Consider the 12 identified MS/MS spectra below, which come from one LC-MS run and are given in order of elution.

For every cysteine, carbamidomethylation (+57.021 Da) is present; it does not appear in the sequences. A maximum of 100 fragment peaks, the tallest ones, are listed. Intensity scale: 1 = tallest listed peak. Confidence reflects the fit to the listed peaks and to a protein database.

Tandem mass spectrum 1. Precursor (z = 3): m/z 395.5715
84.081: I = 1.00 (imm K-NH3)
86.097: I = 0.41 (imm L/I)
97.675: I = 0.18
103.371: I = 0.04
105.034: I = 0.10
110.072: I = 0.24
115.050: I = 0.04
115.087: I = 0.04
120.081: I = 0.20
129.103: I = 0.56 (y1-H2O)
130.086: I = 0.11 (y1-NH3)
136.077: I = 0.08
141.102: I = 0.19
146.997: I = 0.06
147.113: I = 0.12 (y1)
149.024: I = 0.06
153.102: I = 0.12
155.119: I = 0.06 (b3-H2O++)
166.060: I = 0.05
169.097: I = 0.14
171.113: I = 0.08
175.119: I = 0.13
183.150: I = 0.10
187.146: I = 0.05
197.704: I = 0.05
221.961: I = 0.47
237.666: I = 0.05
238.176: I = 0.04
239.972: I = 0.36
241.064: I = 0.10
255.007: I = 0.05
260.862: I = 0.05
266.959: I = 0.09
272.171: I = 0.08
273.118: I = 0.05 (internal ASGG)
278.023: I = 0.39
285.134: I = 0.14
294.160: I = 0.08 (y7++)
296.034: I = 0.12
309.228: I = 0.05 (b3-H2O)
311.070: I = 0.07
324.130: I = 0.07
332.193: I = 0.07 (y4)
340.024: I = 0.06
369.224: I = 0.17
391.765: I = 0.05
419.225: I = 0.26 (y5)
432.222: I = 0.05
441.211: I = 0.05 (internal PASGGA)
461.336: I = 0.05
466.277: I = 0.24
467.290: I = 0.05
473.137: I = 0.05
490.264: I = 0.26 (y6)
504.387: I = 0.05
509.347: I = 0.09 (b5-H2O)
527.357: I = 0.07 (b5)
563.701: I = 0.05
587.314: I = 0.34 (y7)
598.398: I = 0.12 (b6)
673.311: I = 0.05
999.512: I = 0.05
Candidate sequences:
1. KVVISAPASGGAK, 0.99
PTMs: none
Mass error: +0.2 ppm
Backbone bonds with an ion: 6 of 12
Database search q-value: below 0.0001
Residues the ladder does not order: K1-S5, G10-A12

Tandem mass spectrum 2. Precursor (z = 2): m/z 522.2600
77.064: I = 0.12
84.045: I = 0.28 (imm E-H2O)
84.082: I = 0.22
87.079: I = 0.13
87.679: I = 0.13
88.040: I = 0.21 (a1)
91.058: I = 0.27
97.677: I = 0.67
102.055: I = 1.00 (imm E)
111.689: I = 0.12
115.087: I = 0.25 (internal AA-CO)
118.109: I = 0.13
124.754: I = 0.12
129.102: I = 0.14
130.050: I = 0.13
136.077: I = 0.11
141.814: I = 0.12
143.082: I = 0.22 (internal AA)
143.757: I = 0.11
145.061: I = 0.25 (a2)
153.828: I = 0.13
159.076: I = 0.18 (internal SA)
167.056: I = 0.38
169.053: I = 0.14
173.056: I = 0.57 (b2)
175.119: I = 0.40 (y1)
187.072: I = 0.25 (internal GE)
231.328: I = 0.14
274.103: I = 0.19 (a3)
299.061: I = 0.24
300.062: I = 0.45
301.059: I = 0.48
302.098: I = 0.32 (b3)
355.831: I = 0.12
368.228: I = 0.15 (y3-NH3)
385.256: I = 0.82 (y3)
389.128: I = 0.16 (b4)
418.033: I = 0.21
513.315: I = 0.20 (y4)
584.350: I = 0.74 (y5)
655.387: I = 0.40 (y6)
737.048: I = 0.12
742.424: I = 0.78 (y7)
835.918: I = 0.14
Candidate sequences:
1. DGESAAQPLR, 0.99
PTMs: none
Mass error: +1.1 ppm
Backbone bonds with an ion: 7 of 9
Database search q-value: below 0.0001
Protein match: Uncharacterized protein (LtaPh_2716000, A0A640KLB1)
Residues: 715-724
Taxon: Leishmania tarentolae
Residues the ladder does not order: D1-G2, P8-L9

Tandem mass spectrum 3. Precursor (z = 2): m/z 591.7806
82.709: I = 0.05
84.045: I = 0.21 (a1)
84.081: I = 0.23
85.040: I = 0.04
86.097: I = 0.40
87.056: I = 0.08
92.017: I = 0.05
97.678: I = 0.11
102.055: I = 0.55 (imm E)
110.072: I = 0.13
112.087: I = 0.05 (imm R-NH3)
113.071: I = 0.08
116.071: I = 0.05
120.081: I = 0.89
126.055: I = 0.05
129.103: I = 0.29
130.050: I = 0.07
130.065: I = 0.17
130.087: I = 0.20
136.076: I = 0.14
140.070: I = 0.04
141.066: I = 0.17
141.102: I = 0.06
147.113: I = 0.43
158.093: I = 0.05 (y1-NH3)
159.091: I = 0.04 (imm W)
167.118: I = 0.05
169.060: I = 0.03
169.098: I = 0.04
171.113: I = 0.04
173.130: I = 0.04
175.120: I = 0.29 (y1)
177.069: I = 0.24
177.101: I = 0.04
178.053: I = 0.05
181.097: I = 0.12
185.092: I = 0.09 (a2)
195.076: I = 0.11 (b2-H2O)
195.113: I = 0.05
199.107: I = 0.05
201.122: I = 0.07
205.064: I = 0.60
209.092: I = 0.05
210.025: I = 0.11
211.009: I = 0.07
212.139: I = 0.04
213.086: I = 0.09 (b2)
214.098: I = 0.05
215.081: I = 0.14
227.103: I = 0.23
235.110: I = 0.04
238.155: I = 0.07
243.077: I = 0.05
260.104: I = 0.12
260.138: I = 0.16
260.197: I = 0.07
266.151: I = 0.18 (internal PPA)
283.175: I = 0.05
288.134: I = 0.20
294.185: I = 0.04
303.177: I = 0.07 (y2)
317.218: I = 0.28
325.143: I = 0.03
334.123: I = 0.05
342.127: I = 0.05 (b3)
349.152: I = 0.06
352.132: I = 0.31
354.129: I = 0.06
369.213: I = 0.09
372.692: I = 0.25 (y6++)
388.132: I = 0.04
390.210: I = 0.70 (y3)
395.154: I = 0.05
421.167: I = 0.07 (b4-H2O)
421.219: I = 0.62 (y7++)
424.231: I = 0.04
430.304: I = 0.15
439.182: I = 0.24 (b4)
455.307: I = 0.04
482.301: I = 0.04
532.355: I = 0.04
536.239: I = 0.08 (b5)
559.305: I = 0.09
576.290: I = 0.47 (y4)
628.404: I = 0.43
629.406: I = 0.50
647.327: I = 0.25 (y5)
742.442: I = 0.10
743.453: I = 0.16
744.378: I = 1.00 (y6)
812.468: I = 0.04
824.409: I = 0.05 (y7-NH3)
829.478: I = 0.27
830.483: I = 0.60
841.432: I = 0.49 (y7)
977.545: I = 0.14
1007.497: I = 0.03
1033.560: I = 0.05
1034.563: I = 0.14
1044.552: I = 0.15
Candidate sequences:
1. (pyro)-QTEPPAWSQR, 0.99
PTMs: cyclisation to pyroglutamate on the N-terminus
Mass error: +0.1 ppm
Backbone bonds with an ion: 8 of 9
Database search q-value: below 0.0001
Protein match: A-kinase anchor protein 7-like phosphoesterase domain-containing protein (LtaPh_3207000, A0A640KNW8)
Residues: 60-69
Taxon: Leishmania tarentolae
Residues the ladder does not order: Q1-T2
Apparently also in the isolation window: M(ox)GFSNPTLGIK [z=2] - y1 147.113, b2 205.064, y2 260.197, y3 317.218, b3 352.132, y4 430.304, y6 628.404, y7 742.442, y8 829.478

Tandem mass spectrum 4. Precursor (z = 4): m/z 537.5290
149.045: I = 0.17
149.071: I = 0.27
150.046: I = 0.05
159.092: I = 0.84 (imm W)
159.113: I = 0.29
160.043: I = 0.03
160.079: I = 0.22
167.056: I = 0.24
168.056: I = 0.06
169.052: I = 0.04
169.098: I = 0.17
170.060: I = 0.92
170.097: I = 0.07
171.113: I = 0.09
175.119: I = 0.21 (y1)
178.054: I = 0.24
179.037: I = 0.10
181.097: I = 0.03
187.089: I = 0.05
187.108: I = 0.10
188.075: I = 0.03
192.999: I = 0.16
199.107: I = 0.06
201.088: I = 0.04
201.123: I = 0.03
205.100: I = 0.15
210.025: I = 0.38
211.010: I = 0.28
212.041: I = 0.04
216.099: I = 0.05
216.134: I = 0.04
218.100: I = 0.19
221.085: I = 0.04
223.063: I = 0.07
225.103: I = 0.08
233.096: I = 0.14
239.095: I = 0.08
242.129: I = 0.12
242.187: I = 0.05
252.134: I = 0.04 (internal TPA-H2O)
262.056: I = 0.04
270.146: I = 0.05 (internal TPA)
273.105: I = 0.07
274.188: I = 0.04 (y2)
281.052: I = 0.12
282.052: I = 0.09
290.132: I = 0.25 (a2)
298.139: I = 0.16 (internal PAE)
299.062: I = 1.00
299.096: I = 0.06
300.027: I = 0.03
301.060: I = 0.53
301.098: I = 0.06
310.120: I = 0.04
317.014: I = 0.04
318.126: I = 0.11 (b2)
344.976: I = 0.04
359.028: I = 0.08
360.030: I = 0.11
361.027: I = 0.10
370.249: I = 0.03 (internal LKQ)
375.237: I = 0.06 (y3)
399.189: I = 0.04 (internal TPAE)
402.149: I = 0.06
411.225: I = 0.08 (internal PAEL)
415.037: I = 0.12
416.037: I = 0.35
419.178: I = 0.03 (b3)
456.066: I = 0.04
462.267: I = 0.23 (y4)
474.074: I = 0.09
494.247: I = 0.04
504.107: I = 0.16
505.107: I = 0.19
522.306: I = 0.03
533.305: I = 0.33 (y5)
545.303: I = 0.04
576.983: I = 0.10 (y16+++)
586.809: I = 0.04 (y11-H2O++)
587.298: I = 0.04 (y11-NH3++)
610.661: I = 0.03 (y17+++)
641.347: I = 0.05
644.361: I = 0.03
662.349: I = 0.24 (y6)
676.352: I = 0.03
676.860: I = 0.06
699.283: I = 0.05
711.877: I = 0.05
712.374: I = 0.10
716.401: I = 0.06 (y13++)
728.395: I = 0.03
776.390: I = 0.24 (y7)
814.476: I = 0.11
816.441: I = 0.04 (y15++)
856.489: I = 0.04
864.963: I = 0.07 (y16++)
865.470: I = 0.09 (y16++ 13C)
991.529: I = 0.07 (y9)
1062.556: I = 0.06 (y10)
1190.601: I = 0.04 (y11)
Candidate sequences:
1. WMTPAELKQASKNEASTVR, 0.99
PTMs: none
Mass error: +1.3 ppm
Backbone bonds with an ion: 14 of 18
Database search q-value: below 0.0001
Protein match: Uncharacterized protein (LtaPh_1708400, A0A640KF08)
Residues: 569-587
Taxon: Leishmania tarentolae
Residues the ladder does not order: W1-M2, A5-E6, L7-K8, S11-K12

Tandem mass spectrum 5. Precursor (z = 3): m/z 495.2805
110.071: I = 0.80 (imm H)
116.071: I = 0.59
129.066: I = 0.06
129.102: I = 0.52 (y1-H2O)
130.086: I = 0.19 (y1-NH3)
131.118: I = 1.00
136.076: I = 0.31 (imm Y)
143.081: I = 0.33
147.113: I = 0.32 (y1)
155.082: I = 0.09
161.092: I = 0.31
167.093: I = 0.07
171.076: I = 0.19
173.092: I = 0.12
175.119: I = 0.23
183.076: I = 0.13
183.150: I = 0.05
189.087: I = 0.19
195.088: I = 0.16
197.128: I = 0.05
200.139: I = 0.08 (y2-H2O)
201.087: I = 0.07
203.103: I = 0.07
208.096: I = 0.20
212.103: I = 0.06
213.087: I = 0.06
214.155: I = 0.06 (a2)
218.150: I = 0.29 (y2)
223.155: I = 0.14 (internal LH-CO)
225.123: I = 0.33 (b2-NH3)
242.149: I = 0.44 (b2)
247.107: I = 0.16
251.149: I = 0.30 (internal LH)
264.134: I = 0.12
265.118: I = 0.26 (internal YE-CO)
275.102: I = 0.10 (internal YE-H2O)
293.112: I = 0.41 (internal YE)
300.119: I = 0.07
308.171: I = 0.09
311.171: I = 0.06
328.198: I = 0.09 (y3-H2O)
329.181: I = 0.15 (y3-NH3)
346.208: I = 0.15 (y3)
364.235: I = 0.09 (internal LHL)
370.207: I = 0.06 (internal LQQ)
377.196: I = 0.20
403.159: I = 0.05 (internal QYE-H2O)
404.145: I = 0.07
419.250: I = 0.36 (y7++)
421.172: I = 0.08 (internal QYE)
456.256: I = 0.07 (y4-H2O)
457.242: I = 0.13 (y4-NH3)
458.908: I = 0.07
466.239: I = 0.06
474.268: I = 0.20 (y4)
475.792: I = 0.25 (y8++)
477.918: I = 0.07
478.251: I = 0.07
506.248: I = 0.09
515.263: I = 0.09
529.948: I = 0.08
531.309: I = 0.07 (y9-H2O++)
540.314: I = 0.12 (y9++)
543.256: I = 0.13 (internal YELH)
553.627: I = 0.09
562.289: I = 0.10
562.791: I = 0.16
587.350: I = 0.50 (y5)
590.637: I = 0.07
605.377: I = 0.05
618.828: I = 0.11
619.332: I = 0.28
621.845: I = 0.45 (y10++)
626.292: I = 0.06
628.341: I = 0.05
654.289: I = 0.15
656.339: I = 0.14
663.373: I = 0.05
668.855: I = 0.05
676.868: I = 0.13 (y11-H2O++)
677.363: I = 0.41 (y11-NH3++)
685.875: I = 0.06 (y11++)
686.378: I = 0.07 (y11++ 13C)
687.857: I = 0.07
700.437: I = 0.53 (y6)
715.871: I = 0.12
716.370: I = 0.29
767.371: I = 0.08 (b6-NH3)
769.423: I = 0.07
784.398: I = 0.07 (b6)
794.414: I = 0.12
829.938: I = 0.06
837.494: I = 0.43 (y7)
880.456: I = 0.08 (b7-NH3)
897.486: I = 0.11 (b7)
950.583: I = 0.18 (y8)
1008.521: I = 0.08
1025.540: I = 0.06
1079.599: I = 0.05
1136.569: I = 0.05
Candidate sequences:
1. LQYELHLLQQAK, 0.99
PTMs: none
Mass error: +0.1 ppm
Backbone bonds with an ion: 11 of 11
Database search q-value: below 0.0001
Protein match: Uncharacterized protein (LtaPh_3028900, A0A640KMF6)
Residues: 122-133
Taxon: Leishmania tarentolae
Residues the ladder does not order: none

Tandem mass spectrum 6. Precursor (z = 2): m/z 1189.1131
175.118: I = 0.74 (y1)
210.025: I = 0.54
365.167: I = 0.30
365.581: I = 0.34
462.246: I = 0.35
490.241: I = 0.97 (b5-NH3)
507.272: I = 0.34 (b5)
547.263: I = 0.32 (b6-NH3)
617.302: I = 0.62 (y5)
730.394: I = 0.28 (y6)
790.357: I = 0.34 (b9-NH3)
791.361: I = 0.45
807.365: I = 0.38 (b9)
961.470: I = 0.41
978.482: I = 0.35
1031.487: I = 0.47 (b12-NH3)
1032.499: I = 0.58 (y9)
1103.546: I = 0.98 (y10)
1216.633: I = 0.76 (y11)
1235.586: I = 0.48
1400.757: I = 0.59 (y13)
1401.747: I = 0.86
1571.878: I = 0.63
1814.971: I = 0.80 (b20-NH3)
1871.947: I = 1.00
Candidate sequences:
1. QIGAHGGADAVALIASSQIAQNER, 0.90
PTMs: none
Mass error: -1.2 ppm
Backbone bonds with an ion: 9 of 23
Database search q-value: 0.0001
Protein match: Uncharacterized protein (LtaPh_1503300, A0A640KHI2)
Residues: 372-395
Taxon: Leishmania tarentolae
Residues the ladder does not order: Q1-H5, G6-D9, A10-V11, A12-L13, S16-Q18, A20-E23

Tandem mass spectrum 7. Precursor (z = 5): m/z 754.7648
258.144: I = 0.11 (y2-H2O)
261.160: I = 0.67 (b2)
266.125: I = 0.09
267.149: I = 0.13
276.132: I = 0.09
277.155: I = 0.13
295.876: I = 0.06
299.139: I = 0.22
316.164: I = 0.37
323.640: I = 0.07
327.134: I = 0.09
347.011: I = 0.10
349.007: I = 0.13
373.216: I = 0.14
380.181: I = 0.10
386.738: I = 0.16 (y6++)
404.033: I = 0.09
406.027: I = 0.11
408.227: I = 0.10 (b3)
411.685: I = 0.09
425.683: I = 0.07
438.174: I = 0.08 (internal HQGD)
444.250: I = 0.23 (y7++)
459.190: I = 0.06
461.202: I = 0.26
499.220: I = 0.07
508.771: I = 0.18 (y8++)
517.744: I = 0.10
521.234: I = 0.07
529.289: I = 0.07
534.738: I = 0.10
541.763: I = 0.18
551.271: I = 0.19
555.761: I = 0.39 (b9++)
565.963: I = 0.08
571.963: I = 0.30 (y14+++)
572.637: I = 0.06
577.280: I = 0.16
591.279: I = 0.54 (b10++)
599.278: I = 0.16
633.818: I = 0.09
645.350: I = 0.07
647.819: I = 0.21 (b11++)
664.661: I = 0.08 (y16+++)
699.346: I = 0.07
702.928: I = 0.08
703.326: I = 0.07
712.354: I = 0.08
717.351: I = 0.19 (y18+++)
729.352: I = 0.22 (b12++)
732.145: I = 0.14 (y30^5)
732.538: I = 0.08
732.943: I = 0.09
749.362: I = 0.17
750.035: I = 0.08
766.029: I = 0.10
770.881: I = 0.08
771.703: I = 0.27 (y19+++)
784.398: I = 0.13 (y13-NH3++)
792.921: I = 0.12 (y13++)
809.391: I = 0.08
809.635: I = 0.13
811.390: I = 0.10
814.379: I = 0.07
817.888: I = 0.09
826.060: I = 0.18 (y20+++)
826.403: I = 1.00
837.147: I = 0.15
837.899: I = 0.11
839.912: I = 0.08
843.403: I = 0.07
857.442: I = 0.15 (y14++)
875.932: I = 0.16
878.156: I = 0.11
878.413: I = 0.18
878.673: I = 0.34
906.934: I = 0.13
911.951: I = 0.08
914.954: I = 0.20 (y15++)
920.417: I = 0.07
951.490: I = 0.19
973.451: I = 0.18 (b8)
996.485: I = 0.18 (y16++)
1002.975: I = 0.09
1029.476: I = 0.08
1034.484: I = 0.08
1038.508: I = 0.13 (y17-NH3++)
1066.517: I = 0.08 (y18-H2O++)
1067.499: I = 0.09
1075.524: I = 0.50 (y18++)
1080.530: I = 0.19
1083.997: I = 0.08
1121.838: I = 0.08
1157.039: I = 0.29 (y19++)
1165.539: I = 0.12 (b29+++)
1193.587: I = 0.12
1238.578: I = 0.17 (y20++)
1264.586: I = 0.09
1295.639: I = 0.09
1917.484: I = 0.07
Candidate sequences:
1. LFFQHQGDHALYYGTYDEPSRLDEDRVQLEK, 0.99
PTMs: none
Mass error: +1.8 ppm
Backbone bonds with an ion: 17 of 30
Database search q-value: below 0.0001
Protein match: Ribosomal protein S8 (LtaPh_1808100, A0A640KDX6)
Residues: 131-161
Taxon: Leishmania tarentolae
Residues the ladder does not order: Q4-D8, G14-T15, P19-D23, R26-L29, E30-K31

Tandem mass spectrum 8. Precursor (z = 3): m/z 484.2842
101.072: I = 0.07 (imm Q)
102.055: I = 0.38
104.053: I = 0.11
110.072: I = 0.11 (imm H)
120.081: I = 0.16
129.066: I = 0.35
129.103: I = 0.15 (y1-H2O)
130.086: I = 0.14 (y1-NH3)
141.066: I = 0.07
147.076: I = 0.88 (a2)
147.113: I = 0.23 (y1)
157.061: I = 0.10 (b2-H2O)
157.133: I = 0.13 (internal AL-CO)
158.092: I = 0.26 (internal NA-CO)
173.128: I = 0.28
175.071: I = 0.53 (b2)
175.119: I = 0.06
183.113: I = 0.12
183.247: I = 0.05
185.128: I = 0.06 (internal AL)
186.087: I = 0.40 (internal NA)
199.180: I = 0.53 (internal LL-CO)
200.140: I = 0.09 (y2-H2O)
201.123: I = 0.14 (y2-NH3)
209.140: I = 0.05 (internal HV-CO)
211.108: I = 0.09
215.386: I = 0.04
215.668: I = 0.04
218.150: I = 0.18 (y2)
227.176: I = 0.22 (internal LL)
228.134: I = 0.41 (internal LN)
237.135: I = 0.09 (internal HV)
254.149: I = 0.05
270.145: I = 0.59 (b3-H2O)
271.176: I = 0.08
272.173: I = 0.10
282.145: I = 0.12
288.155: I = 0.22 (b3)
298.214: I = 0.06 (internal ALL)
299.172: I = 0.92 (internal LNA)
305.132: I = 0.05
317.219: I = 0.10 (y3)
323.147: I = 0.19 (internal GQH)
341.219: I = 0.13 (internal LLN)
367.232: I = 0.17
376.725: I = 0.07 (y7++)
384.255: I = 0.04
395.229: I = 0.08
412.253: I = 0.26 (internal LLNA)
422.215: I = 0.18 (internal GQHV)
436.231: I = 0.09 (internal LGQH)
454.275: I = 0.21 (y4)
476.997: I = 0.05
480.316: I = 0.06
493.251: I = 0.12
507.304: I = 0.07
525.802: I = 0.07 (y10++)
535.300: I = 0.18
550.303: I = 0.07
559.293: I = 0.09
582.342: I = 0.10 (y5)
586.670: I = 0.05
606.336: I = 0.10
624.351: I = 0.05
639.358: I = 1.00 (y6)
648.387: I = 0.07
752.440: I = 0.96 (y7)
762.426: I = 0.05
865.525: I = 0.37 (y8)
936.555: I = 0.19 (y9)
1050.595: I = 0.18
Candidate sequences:
1. SSLLNALLGQHVAK, 0.99
PTMs: none
Mass error: +0.3 ppm
Backbone bonds with an ion: 12 of 13
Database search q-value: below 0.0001
Residues the ladder does not order: none

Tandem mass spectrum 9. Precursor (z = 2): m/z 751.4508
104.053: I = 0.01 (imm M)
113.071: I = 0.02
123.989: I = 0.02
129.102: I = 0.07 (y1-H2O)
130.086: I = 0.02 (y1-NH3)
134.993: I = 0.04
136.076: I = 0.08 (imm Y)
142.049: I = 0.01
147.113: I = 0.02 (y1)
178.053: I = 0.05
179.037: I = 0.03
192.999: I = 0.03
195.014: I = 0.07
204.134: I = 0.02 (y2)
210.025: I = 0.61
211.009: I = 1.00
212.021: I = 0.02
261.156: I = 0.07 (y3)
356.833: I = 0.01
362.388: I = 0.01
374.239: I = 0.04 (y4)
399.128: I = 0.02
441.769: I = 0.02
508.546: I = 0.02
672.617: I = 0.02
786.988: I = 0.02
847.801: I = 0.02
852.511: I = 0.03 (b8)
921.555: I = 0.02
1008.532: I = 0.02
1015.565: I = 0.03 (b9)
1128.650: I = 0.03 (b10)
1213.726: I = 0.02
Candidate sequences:
1. LRVMPGVVYLIGGK, 0.90
PTMs: none
Mass error: +1.3 ppm
Backbone bonds with an ion: 6 of 13
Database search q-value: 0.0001
Protein match: Uncharacterized protein (LtaPh_0801200, A0A640KAH6)
Residues: 77-90
Taxon: Leishmania tarentolae
Residues the ladder does not order: L1-V8

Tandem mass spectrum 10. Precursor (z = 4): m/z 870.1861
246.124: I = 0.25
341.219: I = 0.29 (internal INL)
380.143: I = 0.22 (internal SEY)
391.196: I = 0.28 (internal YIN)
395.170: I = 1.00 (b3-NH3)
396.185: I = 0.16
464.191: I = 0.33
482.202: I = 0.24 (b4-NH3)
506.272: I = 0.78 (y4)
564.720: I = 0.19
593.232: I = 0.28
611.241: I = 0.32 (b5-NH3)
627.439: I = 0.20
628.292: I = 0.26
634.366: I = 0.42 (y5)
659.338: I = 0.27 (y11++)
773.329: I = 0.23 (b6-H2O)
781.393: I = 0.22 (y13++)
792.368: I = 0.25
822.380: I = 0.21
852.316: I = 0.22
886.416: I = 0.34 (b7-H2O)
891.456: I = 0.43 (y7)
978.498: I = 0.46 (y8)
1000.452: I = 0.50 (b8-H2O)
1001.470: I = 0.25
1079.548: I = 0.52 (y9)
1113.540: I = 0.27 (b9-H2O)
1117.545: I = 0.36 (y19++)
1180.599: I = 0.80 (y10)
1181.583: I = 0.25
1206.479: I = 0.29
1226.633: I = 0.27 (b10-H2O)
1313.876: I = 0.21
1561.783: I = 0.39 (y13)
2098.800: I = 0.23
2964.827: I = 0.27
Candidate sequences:
1. QPWSEYINLLTKEDAQPFHTTSQEKPAYR, 0.90
PTMs: none
Mass error: +4.4 ppm
Backbone bonds with an ion: 9 of 28
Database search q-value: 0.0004
Protein match: Mitochondrial ribosomal protein S18 (LtaPh_3623400, A0A640KWC9)
Residues: 26-54
Taxon: Leishmania tarentolae
Residues the ladder does not order: Q1-L10, T11-Q16, P17-F18, Q23-E24, P26-R29

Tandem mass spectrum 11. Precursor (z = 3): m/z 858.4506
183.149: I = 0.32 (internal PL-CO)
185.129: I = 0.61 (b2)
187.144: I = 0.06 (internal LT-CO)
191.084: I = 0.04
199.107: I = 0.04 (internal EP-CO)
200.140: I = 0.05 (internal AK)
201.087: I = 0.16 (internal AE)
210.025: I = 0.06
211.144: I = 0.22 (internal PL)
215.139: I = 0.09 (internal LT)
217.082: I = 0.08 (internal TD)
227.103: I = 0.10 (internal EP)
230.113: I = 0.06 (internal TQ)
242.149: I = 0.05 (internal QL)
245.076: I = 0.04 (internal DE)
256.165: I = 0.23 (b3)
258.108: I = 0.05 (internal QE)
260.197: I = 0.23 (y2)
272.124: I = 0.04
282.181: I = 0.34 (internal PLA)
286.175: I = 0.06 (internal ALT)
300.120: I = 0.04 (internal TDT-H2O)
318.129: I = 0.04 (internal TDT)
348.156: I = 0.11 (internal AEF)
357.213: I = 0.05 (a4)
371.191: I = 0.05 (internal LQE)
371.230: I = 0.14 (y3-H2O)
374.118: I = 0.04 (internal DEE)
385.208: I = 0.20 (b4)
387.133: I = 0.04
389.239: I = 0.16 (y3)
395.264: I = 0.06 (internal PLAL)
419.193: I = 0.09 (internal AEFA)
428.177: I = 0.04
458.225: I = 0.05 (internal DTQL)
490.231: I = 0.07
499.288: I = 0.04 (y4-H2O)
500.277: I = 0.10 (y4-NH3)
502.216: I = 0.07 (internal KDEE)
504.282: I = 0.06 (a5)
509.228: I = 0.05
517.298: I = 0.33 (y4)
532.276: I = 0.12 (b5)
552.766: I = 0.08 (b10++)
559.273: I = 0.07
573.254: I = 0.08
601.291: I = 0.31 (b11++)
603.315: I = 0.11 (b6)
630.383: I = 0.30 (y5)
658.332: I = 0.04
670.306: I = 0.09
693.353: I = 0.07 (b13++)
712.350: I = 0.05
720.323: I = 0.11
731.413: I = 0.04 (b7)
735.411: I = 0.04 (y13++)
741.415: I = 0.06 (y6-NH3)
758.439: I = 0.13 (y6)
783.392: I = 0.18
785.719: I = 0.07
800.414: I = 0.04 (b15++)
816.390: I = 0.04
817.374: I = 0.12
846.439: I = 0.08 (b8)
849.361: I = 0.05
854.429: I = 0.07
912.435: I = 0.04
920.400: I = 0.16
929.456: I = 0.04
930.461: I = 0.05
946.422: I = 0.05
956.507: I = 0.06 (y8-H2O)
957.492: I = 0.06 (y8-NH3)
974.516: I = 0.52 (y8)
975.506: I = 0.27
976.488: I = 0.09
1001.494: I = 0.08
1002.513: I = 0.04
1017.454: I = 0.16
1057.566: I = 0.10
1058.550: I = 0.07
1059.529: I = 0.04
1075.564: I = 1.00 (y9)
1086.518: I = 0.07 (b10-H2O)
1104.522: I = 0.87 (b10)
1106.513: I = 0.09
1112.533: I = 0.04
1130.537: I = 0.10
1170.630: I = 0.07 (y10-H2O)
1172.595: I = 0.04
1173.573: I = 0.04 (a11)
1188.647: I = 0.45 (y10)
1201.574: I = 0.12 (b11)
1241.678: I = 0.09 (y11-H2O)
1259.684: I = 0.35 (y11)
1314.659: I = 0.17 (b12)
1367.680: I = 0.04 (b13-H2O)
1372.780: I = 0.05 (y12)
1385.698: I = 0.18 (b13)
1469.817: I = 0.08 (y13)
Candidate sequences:
1. AIAEFAKDEEPLALTDTQLQELK, 0.99
PTMs: none
Mass error: +1.1 ppm
Backbone bonds with an ion: 18 of 22
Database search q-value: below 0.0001
Protein match: Chaperone protein DNAJ, putative (LtaPh_0409100, A0A640K813)
Residues: 462-484
Taxon: Leishmania tarentolae
Residues the ladder does not order: A1-I2, D16-T17, L22-K23

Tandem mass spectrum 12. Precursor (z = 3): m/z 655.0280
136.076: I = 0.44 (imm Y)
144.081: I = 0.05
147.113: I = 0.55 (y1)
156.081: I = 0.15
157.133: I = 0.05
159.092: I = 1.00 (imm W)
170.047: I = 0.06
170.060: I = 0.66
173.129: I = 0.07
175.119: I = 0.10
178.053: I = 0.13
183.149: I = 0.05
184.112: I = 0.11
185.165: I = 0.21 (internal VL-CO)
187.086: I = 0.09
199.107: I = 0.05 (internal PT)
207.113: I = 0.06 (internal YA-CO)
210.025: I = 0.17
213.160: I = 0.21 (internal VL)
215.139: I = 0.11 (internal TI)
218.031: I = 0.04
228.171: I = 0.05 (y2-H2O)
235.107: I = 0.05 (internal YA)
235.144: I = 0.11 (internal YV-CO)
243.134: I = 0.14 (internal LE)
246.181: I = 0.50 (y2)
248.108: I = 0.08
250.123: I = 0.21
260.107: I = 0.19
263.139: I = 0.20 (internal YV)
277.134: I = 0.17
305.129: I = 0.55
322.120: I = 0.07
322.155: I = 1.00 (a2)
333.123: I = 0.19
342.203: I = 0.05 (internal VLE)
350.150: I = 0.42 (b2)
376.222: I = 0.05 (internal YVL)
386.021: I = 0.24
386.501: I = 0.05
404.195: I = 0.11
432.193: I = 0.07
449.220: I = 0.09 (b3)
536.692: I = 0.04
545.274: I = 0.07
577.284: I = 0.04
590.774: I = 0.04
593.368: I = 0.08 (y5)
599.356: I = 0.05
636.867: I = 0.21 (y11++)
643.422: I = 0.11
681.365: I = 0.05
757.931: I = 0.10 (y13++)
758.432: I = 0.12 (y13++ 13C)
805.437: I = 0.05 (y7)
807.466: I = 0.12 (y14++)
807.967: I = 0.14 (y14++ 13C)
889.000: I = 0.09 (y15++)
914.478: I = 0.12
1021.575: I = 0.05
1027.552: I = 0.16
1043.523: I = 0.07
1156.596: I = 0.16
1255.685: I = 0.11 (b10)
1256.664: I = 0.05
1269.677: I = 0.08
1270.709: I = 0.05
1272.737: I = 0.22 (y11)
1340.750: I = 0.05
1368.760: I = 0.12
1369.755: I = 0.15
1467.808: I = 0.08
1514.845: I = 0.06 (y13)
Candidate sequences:
1. WYVLEPTIRPDYAIVK, 0.99
PTMs: none
Mass error: +0.3 ppm
Backbone bonds with an ion: 9 of 15
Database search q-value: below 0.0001
Protein match: Succinyl-CoA:3-ketoacid-coenzyme A transferase (LtaPh_3325600, A0A640KWV1)
Residues: 168-183
Taxon: Leishmania tarentolae
Residues the ladder does not order: L4-E5, P6-R9, Y12-I14

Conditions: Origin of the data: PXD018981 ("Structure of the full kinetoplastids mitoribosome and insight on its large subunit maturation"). Organisms in this study: Leishmania tarentolae and Trypanosoma cruzi cruzi. Protein cleavage by trypsin. Peptides were fragmented with HCD and the spectra were recorded on Q Exactive.